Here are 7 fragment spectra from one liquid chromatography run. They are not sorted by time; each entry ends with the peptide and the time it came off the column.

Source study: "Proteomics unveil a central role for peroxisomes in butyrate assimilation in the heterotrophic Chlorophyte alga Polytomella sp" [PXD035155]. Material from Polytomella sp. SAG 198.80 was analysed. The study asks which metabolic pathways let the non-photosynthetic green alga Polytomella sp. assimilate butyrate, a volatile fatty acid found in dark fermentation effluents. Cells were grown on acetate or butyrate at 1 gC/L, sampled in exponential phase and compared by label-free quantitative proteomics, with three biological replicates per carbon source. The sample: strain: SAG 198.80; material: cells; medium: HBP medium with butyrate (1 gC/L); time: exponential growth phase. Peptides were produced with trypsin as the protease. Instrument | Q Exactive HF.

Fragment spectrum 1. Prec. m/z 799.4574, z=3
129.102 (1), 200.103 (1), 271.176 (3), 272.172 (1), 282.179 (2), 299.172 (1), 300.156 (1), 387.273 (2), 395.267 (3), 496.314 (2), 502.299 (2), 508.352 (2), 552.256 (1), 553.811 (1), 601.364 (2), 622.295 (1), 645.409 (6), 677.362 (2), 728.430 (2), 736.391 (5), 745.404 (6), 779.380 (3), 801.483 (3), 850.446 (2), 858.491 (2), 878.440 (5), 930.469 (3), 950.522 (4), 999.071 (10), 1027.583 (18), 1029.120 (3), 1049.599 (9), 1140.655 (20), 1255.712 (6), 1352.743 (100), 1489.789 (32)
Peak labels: 200.103 b3 | 271.176 y2-17 | 282.179 internal PAL | 299.172 b4 | 387.273 y3 | 395.267 internal PALL | 502.299 y4 | 508.352 internal PALLI | 601.364 y5 | 645.409 internal PALLIH | 736.391 y13-18(2+) | 745.404 y13(2+) | 801.483 y7 | 858.491 y15(2+) | 999.071 y18(2+) | 1027.583 y9 | 1049.599 y19(2+) | 1140.655 y10 | 1352.743 y12 | 1489.789 y13
ID: AAGVTPALLIHPDLPESLVDVLR (prob. 99%)
Recorded at 60.8 min

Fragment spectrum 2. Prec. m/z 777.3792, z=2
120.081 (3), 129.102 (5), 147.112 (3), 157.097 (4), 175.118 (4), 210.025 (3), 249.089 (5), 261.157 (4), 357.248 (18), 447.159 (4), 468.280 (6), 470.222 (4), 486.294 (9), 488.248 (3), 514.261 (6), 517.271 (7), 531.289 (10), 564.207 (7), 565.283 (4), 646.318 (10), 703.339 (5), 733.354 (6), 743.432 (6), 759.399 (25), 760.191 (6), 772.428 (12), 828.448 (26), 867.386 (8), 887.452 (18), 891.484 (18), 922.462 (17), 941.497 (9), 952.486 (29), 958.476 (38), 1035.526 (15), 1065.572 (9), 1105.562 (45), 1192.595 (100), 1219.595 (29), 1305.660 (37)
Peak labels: 120.081 Imm-F | 175.118 y1 | 249.089 b2 | 514.261 y5-17 | 531.289 y5 | 772.428 y7 | 887.452 y8 | 958.476 y9 | 1105.562 y10 | 1192.595 y11 | 1305.660 y12
ID: M[Oxidation]TISFADQLPTASR (prob. 90%)
Recorded at 30.1 min

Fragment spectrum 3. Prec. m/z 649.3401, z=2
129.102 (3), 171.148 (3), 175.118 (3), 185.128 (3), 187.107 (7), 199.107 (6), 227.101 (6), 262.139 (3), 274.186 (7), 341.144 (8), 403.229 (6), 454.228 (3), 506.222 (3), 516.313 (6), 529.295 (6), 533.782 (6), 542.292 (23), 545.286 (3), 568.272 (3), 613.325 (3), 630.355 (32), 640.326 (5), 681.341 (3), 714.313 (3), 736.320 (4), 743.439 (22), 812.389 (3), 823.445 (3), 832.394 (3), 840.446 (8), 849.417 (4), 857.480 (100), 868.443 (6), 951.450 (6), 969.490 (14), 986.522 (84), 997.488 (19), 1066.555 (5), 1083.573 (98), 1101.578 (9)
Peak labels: 175.118 y1 | 187.107 a2 | 199.107 internal PE-28 | 227.101 internal PE | 274.186 y2 | 341.144 internal PEN | 403.229 y3 | 454.228 internal PENL | 516.313 y4 | 533.782 y9-17(2+) | 542.292 y9(2+) | 568.272 internal PENLN | 613.325 y5-17 | 630.355 y5 | 743.439 y6 | 857.480 y7 | 969.490 y8-17 | 986.522 y8 | 1066.555 y9-17 | 1083.573 y9
ID: DVPENLNIEVR (prob. 99%)
Recorded at 26.8 min

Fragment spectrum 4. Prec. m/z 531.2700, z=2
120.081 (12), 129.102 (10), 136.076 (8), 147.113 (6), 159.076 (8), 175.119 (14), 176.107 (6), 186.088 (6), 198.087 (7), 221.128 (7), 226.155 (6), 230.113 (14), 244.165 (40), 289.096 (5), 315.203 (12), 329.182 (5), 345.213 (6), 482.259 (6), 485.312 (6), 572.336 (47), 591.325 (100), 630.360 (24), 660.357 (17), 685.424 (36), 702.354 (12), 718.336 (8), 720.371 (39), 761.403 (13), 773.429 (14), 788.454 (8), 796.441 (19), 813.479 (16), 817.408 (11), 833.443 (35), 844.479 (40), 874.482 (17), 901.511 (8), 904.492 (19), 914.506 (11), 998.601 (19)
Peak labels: 129.102 y1-18 | 147.113 y1 | 226.155 y2-18 | 244.165 y2 | 289.096 b3 | 345.213 y3 | 660.357 y6 | 844.479 y8
ID: GC[Carbamidomethyl]ALSDLTPK (prob. 99%)
Recorded at 19.3 min

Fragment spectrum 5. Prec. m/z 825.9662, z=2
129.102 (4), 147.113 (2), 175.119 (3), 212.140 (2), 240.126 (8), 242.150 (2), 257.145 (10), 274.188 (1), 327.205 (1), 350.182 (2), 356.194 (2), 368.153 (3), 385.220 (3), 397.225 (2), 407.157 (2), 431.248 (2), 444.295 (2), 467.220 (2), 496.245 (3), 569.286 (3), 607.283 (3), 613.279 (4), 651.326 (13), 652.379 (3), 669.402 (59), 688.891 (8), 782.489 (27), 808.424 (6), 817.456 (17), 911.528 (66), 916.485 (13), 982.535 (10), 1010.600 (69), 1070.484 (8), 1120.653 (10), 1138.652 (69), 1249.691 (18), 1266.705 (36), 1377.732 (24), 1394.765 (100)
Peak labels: 175.119 y1 | 274.188 y2 | 356.194 internal QQV | 385.220 b3 | 444.295 y4 | 496.245 b4-17 | 652.379 y6-17 | 669.402 y6 | 688.891 y12-18(2+) | 782.489 y7 | 817.456 prec-17(2+) | 911.528 y8 | 982.535 b8 | 1010.600 y9 | 1120.653 y10-18 | 1138.652 y10 | 1249.691 y11-17 | 1266.705 y11 | 1377.732 b12 | 1394.765 y12
ID: KQQQQVELPQGIVR (prob. 99%)
Recorded at 19.7 min

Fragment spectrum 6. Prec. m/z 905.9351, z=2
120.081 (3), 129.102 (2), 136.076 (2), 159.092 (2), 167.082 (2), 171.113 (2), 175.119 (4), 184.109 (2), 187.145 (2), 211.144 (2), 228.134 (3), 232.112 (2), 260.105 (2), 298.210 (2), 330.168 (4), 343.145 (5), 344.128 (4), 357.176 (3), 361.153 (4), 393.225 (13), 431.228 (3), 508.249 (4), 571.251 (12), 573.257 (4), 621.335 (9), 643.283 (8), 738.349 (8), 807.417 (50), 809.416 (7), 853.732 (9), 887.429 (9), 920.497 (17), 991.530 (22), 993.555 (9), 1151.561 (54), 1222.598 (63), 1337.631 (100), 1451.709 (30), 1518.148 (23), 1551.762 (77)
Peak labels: 120.081 Imm-F | 159.092 Imm-W | 175.119 y1 | 232.112 a2 | 260.105 b2 | 330.168 internal TLD | 343.145 b3-18 | 344.128 b3-17 | 361.153 b3 | 393.225 y3 | 508.249 y4 | 571.251 b5-18 | 621.335 y5 | 643.283 b6-17 | 807.417 y6 | 920.497 y7 | 991.530 y8 | 1151.561 y9 | 1222.598 y10 | 1337.631 y11 | 1551.762 y13
ID: QMTLDAC[Carbamidomethyl]AIWLDAFR (prob. 99%)
Recorded at 61.7 min

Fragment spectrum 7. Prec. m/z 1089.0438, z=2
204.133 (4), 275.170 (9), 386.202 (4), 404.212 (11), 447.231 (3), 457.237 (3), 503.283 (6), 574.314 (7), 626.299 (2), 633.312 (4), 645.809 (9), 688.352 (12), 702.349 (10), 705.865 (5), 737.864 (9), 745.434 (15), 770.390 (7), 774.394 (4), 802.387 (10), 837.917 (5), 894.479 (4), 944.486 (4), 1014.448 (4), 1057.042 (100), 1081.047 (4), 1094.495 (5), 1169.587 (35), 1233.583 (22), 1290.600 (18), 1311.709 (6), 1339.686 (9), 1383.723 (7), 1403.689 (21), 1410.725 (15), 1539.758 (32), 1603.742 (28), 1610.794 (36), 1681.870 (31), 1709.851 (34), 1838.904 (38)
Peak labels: 204.133 y2 | 275.170 y3 | 386.202 y4-18 | 404.212 y4 | 503.283 y5 | 574.314 y6 | 645.809 b11(2+) | 702.349 b12(2+) | 737.864 b13(2+) | 745.434 b6 | 774.394 y8 | 802.387 b14(2+) | 837.917 b15(2+) | 944.486 y10 | 1057.042 prec-64(2+) | 1169.587 b10-64 | 1233.583 b10 | 1290.600 b11 | 1339.686 b12-64 | 1403.689 b12 | 1410.725 b13-64
ID: LYIQARPM[Oxidation]EDGLAEAVEAGK (prob. 99%)
Recorded at 27.9 min